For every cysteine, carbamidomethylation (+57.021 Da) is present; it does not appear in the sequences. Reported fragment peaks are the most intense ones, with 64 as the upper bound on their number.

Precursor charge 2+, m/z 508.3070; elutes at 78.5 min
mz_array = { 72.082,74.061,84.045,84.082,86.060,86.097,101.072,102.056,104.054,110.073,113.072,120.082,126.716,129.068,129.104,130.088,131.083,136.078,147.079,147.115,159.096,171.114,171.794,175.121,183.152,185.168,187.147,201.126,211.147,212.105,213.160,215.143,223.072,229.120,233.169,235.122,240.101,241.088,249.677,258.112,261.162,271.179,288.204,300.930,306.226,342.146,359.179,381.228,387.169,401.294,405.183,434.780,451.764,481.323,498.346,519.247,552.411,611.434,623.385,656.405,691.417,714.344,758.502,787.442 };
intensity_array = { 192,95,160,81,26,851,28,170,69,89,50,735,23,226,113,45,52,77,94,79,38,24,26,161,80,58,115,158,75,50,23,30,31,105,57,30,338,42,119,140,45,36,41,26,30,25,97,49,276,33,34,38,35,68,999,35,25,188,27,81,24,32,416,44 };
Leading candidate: EQFLPLIR (almost certain)
Modifications: none; Chemical formula: C48H78N12O12; Calculated monoisotopic mass: 1014.5862 Da; Explained intensity: 66%; Backbone bonds with an ion: 6 of 7; Protein: HEAT repeat-containing protein 1 (HEATR1, Q9H583); Location: 423-430; Organism: Homo sapiens; Precursor neutral mass: 1014.599 Da; Order taken from the database: E1-Q2
Fragment annotation: Imm-E-H2O = 84.05; Imm-L/I = 86.10; Imm-Q = 101.07; a1 = 102.06; Imm-F = 120.08; y1 = 175.12; int. LP-CO = 183.15; int. LP = 211.15; int. FL-CO = 233.17; b2-H2O = 240.10; b2-NH3 = 241.09; y4++ = 249.68; b2 = 258.11; int. FL = 261.16; y2-NH3 = 271.18; y2 = 288.20; b3-H2O = 387.17; y3 = 401.29; b3 = 405.18; y4-NH3 = 481.32; y4 = 498.35; y5 = 611.43; y6 = 758.50

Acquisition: Taxonomy: Homo sapiens. Recorded for this sample: strain: HK-2; material: cells. Proteins were cut into peptides with trypsin. The instrument was Q Exactive, and the fragmentation method was HCD.